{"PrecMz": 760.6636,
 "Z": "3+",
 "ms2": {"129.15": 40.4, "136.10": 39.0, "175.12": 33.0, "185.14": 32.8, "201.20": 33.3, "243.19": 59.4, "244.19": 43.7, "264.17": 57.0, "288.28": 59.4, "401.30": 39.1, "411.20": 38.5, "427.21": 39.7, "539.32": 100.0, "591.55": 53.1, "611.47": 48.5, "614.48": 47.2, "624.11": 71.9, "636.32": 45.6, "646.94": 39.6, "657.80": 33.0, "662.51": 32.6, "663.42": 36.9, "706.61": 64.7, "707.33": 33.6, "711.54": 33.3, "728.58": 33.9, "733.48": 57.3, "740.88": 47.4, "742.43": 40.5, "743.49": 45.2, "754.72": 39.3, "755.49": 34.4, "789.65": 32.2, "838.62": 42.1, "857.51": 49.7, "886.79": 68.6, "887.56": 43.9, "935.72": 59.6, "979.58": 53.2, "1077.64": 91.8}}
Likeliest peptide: not identified
Observed mass: 2278.969 Da

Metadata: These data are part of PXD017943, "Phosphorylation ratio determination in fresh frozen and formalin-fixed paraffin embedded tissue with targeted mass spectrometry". Source species: Homo sapiens. Recorded for this sample: material: fresh frozen brain tissue; clinical group: normal brain. MS/MS acquired on Orbitrap Fusion Lumos. The fragment scans are low resolution (about ±0.5 m/z).